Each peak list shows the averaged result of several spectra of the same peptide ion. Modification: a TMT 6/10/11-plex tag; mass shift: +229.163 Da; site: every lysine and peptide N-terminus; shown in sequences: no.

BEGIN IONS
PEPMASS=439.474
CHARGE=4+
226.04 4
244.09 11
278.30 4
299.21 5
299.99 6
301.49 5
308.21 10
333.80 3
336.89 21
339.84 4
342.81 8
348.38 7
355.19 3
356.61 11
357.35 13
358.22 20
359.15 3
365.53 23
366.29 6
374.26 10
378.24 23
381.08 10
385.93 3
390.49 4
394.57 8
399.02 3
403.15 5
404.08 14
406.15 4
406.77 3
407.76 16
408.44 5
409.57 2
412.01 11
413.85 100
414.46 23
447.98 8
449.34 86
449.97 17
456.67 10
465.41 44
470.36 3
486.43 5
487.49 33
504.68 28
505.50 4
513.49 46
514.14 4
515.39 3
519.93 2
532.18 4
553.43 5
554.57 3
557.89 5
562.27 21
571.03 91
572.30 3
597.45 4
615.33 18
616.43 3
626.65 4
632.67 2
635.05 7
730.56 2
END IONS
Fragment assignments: 378.24 (y6^2); 413.85 (y7^2 +A); 449.34 (y8^2 +A); 513.49 (y9^2 +Q); 571.03 (y10^2 +D); 381.08 (y10^3); 358.22 (b1 +Q); 487.49 (b2 +E); 615.33 (b3 +Q); 465.41 (b6^2 +DQA); 342.81 (y5^2 or y9^3); 359.15 (b1 isotope); 616.43 (b3 isotope)
Proposed peptide: QEQDQAAAESHRR (prob. 99%)
Molecular formula: C67[13C]4H116N25[15N]O26; Theoretical neutral mass: 1753.8659 Da; Order not shown by the fragments: A8-R13

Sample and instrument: Organism(s): Zea mays. Ions fragmented via CID. Fragments were measured at unit resolution, so match them within 0.5 m/z.